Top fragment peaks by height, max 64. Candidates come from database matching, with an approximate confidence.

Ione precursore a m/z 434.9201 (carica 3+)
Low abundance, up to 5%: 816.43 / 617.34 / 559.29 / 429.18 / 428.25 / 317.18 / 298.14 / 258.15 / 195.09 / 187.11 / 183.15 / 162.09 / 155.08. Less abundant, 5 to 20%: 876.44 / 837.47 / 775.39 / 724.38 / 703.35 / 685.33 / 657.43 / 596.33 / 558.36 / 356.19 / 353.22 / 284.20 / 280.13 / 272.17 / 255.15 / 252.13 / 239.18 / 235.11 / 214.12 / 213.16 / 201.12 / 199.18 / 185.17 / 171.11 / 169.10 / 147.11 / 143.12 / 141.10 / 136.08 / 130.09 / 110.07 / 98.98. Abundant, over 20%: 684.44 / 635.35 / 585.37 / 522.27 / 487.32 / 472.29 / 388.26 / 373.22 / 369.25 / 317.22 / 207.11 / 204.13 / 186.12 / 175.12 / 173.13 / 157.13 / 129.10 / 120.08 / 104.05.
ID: MEK[Carbamidomethyl]LGSLVAIGK
Conf.: uncertain
Other possibilities: [Carbamidomethyl]-MEKLGSLVAIGK - outside chance
These differ only in where the modification sits.
Fragment ions, taking the likeliest candidate: 104.05 immonium M; 129.10 y1-H2O; 130.09 y1-NH3; 147.11 y1; 186.12 y2-H2O; 187.11 y2-NH3; 204.13 y2; 317.22 y3; 388.26 y4; 429.18 b3-NH3; 487.32 y5; 559.29 b4; 685.33 b6-H2O; 703.35 b6; 816.43 b7

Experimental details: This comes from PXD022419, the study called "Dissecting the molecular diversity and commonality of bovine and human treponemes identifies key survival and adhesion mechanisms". Cleaved with trypsin. These spectra were measured on Q Exactive.